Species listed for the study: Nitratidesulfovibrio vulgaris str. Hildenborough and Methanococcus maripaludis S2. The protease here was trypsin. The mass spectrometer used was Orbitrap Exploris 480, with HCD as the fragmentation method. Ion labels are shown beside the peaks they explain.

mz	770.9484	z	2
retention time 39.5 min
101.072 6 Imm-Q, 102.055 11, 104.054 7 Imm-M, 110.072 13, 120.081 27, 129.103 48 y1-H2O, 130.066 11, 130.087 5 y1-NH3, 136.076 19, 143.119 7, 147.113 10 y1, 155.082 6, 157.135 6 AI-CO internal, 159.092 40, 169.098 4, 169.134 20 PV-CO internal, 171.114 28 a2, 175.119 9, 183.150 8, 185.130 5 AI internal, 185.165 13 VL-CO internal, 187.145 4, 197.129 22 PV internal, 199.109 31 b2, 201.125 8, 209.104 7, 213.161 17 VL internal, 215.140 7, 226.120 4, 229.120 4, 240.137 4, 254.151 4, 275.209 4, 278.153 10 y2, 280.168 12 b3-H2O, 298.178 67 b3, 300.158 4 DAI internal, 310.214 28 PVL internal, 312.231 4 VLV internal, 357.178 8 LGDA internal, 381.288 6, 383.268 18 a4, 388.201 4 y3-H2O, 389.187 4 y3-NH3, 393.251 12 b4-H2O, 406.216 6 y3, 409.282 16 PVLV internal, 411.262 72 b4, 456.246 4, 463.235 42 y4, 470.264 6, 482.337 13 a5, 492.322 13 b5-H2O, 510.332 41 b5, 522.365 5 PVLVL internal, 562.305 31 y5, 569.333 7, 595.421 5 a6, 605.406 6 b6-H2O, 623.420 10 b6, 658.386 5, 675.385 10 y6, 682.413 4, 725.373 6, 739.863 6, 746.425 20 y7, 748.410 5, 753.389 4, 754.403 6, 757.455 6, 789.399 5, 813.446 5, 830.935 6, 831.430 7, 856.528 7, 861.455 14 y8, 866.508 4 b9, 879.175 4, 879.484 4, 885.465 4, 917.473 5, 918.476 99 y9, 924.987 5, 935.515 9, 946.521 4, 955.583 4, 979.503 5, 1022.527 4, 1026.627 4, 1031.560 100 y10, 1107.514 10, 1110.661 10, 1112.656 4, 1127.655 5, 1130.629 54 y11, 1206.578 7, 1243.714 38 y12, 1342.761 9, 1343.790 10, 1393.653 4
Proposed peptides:
1. TPVLVLGDAIVGQMK | near certain, 99%
Modified residues: none
Calculated monoisotopic mass: 1539.8695 Da
Error: +8.3 ppm
Bond coverage: 13 of 14
Measured neutral mass: 1539.882 Da
Order not fixed by the main ion series: T1-P2